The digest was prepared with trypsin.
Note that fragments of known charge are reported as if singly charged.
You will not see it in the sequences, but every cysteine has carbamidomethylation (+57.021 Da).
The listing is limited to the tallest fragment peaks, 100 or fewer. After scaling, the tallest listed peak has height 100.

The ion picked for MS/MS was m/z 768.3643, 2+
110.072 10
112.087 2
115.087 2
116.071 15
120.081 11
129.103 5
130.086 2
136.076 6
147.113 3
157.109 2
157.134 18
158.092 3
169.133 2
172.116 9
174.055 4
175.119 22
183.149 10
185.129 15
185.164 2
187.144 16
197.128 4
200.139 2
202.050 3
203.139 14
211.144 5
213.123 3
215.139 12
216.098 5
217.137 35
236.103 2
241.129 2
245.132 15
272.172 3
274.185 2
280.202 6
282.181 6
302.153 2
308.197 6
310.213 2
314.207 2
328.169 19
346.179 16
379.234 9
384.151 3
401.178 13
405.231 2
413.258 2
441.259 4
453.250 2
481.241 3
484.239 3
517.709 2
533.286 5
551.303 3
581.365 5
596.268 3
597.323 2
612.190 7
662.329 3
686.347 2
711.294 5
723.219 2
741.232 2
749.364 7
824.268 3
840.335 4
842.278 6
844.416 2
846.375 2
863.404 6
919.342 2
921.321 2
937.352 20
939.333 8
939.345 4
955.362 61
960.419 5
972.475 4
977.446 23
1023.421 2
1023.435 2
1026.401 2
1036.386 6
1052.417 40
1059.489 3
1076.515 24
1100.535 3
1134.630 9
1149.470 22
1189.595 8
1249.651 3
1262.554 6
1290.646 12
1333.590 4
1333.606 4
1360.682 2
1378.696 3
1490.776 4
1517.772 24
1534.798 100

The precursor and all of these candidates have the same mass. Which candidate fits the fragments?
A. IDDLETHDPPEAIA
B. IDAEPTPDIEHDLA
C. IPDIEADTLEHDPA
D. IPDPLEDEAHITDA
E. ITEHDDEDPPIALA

The answer is ITEHDDEDPPIALA, option E. Count the b and y ions that match: 4 for A, 2 for B, 1 for C, 1 for D and 12 for E.

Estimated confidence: 0.99
Fragment ions: y2 +LA at 203.139; y6 at 581.365; b2 +IT at 215.139; b4 +EH at 481.241; b5 +D at 596.268; b6 +D at 711.294; b7 +E at 840.335; b8 +D at 955.362; b9 +P at 1052.417; b10 +P at 1149.470; b11 +I at 1262.554; b12 +A at 1333.590; y2-H2O at 185.129; b2-H2O at 197.128; b8-H2O at 937.352; b9-H2O++ at 517.709; a2 at 187.144; int(PIA) at 282.181; int(PPI) at 308.197; int(PPIA) at 379.234; imm H at 110.072